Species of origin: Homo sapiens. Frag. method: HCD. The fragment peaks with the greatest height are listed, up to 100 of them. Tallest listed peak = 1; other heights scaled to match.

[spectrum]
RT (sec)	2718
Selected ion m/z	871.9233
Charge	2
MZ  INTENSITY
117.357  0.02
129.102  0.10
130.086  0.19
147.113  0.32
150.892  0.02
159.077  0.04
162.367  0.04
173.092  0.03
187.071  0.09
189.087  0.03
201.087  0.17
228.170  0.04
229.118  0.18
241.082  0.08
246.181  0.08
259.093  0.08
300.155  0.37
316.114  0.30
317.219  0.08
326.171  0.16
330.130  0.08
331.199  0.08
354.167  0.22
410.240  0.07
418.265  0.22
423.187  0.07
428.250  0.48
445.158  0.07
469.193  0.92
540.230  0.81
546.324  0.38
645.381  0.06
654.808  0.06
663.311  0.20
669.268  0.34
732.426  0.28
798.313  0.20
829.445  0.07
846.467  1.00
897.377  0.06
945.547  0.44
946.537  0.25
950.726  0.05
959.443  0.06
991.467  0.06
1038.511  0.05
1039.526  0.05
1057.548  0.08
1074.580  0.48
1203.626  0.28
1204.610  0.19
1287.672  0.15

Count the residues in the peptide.
The peptide is 16 residues long.

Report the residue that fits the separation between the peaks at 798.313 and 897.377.
Delta = 99.064; match: valine (V) (residue mass 99.068).

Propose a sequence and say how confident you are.
- [Gln->pyro-Glu]-QEIDAEEVNSVQTAVK, confident

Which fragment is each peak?
129.10 y1-H2O, 130.09 y1-NH3, 147.11 y1, 159.08 internal DA-CO, 173.09 internal TA, 187.07 internal DA, 201.09 internal AE, 228.17 y2-H2O, 229.12 internal ID, 241.08 b2, 246.18 y2, 259.09 internal EE, 300.16 internal IDA, 316.11 internal DAE, 317.22 y3, 326.17 a3, 330.13 internal AEE, 354.17 b3, 418.27 y4, 445.16 internal DAEE, 469.19 b4, 540.23 b5, 546.32 y5, 669.27 b6, 732.43 y7, 798.31 b7, 829.45 y8-NH3, 846.47 y8, 897.38 b8, 1057.55 y10-NH3, 1074.58 y10, 1203.63 y11

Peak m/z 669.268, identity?
m/z 669.268, ion b6, the first 6 residues (QEIDAE), charge 1+.